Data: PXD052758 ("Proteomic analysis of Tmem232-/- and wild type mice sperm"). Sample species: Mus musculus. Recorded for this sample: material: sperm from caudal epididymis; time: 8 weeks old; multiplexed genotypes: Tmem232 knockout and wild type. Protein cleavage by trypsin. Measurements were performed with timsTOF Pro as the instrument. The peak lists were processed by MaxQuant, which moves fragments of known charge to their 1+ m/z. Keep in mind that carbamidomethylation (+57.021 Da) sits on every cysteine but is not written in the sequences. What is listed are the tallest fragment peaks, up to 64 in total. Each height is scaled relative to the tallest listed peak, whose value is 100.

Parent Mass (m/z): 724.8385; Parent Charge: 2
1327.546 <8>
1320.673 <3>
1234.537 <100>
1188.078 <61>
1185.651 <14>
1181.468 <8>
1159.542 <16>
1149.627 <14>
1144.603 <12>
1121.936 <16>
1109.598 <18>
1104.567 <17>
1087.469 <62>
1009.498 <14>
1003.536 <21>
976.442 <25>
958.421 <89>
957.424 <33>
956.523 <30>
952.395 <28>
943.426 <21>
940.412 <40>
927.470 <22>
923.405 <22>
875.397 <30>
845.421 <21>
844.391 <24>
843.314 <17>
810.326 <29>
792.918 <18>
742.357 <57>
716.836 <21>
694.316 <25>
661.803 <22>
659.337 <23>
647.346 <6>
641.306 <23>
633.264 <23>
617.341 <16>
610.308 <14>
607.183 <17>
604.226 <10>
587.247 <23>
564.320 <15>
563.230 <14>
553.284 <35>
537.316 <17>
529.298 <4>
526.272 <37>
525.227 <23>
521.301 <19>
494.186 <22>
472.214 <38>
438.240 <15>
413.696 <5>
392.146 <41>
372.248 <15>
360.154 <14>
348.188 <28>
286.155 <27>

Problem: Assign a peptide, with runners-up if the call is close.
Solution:
#1 LTFEDTTDFFGR, 99%

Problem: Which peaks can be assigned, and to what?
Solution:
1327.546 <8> unknown
1320.673 <3> unknown
1234.537 <100> y10
1188.078 <61> unknown
1185.651 <14> unknown
1181.468 <8> unknown
1159.542 <16> unknown
1149.627 <14> unknown
1144.603 <12> unknown
1121.936 <16> unknown
1109.598 <18> unknown
1104.567 <17> unknown
1087.469 <62> y9
1009.498 <14> unknown
1003.536 <21> unknown
976.442 <25> unknown
958.421 <89> y8
957.424 <33> unknown
956.523 <30> unknown
952.395 <28> unknown
943.426 <21> unknown
940.412 <40> y8-H2O
927.470 <22> unknown
923.405 <22> b8
875.397 <30> unknown
845.421 <21> unknown
844.391 <24> unknown
843.314 <17> unknown
810.326 <29> unknown
792.918 <18> unknown
742.357 <57> y6
716.836 <21> unknown
694.316 <25> unknown
661.803 <22> unknown
659.337 <23> unknown
647.346 <6> unknown
641.306 <23> y5
633.264 <23> unknown
617.341 <16> unknown
610.308 <14> unknown
607.183 <17> unknown
604.226 <10> unknown
587.247 <23> unknown
564.320 <15> unknown
563.230 <14> unknown
553.284 <35> unknown
537.316 <17> unknown
529.298 <4> unknown
526.272 <37> y4
525.227 <23> unknown
521.301 <19> unknown
494.186 <22> unknown
472.214 <38> unknown
438.240 <15> unknown
413.696 <5> y7-NH3++
392.146 <41> FED internal
372.248 <15> unknown
360.154 <14> unknown
348.188 <28> unknown
286.155 <27> unknown

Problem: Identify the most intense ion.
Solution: The ion y10 gives the peak at m/z 1234.537; it corresponds to the last 10 residues (FEDTTDFFGR), charge 1+.